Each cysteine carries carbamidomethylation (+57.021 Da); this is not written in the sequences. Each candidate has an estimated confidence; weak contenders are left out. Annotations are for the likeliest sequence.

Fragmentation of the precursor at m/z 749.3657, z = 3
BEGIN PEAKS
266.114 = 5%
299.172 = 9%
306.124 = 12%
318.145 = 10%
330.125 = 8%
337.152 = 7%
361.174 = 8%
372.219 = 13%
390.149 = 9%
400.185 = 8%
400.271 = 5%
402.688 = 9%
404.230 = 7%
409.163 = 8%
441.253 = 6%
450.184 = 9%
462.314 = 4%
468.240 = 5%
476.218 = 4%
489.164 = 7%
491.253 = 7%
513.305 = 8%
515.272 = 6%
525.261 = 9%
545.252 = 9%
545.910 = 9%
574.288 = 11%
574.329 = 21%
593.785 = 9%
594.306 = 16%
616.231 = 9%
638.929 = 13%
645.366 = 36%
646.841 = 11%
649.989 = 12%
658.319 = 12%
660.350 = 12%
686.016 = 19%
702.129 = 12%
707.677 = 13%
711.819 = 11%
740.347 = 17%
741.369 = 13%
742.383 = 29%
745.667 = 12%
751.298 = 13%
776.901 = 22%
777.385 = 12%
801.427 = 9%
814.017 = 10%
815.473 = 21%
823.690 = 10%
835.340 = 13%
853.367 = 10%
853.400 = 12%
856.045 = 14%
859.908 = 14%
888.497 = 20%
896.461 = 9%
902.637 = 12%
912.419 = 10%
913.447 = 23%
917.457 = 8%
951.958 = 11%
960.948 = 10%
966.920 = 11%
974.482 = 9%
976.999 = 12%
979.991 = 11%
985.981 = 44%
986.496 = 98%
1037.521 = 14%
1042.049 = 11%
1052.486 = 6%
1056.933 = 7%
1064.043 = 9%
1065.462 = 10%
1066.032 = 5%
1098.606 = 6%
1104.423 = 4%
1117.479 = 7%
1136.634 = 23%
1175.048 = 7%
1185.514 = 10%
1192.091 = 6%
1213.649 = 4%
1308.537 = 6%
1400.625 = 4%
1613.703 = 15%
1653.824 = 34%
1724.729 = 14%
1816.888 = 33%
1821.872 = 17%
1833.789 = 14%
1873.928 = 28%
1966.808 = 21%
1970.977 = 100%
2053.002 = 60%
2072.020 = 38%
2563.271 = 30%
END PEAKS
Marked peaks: y(18) at 1970.977, y(18)++ at 985.981, y(19) at 2072.020, y(15) at 1653.824, y(16) at 1816.888, y(17) at 1873.928, y(10) at 1136.634, y(14)++ at 776.901, y(13)++ at 741.369, y(18)-H2O++ at 976.999, int. PGY at 318.145, int. ANL at 299.172
Ranking:
1) SSTPGYTATEDTFKDTANLVK: 90%
Matched intensity: 25%
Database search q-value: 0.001
Neutral mass: 2245.075 Da
Residues the ladder does not order: T9-D11, T12-K21

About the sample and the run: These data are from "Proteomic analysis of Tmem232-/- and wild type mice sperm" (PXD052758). Sample organism: Mus musculus. The sample: material: sperm from caudal epididymis; time: 8 weeks old; multiplexed genotypes: Tmem232 knockout and wild type. Digestion protease: trypsin. Data acquired on timsTOF Pro. Fragment peaks have been charge-reduced to 1+ wherever their charge could be determined.